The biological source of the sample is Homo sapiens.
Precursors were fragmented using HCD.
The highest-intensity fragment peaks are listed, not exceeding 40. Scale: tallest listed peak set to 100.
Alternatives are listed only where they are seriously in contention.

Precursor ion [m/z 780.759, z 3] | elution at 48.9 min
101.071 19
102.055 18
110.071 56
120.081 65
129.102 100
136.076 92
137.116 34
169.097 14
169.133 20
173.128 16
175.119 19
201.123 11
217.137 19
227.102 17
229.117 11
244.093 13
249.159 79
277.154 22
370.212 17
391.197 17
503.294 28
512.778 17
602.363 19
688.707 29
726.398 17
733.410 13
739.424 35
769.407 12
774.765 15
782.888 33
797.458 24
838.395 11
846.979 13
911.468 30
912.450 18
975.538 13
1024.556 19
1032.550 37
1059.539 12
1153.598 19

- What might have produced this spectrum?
  YLNEQVKAIKELGDHVTNLR
Conf.: high, 99%

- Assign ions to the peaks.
  136.076 = imm(Y); 249.159 = a2; 110.071 = imm(H); 1032.550 = y18^2+; 739.424 = y6; 911.468 = y8; 688.707 = y18^3+; 503.294 = y4; 797.458 = y14^2+; 277.154 = b2; 175.119 = y1; 101.071 = imm(Q); 1024.556 = y9; 1153.598 = y10; 602.363 = y5; 102.055 = imm(E); 370.212 = y6^2+; 391.197 = b3; 512.778 = y9^2+; 173.128 = VT-CO internal; 774.765 = prec-H2O^3+; 846.979 = y15^2+; 975.538 = y17^2+; 733.410 = y13^2+; 244.093 = NE internal; 201.123 = VT internal